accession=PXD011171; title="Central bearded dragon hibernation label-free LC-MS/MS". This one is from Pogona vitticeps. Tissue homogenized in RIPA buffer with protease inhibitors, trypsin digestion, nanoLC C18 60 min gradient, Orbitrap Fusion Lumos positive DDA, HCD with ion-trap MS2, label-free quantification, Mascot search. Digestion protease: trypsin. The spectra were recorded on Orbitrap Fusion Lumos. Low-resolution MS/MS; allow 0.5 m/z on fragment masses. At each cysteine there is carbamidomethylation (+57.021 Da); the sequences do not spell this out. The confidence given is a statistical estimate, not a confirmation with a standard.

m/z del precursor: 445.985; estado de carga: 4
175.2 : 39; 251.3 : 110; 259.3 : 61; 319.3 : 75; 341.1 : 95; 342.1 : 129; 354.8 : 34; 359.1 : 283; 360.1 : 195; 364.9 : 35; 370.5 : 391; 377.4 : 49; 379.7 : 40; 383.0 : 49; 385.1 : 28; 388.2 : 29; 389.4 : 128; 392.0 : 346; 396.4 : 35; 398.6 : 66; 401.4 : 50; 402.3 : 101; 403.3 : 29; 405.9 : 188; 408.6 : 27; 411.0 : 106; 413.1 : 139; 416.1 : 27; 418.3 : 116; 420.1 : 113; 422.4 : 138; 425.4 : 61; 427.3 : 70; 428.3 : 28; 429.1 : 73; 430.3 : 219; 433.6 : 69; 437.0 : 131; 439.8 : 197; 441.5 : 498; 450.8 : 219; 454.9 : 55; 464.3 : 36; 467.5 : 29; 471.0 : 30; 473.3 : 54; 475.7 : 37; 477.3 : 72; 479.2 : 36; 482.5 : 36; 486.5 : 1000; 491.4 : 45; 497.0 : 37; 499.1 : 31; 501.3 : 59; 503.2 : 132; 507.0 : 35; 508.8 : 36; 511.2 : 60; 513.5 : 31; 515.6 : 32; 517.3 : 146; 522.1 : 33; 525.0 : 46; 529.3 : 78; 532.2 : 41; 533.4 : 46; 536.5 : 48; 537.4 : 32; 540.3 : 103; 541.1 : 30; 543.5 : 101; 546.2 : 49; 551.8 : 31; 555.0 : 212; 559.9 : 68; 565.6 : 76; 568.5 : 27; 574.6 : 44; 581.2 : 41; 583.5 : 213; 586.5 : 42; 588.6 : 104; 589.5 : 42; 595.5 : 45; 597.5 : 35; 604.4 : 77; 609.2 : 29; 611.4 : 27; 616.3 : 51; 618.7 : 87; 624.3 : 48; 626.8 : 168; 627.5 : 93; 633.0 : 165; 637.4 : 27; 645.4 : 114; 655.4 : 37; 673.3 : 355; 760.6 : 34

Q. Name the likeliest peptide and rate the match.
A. SGREVSGHAVRGAPTGSR
Confidence in the match: almost certain, 99%

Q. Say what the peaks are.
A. y(10)^2+ = 486.5 | y(11)^3+ = 370.5 | b(7) = 673.3 | b(4) = 430.3 | y(9)^2+ = 450.8 | y(12)^2+ = 583.5 | y(11)^2+ = 555.0 | b(8)^2+ = 405.9 | y(13)^2+ = 626.8 | b(13)^2+ = 633.0 | y(5) = 517.3 | y(7) = 645.4 | y(4) = 420.1 | b(5) = 529.3 | y(3) = 319.3 | b(6) = 616.3 | y(1) = 175.2

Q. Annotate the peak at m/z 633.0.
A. The m/z 633.0 peak is b(13)^2+, meaning the first 13 residues (SGREVSGHAVRGA), charge 2+.

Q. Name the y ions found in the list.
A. y1, y3, y4, y5, y7, y9, y10, y11, y12 and y13.

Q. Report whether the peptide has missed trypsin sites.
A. Yes; the enzyme missed 2, after R3 and R11.

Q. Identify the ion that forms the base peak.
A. m/z 486.5 is labelled y(10)^2+, which refers to the last 10 residues (AVRGAPTGSR), charge 2+.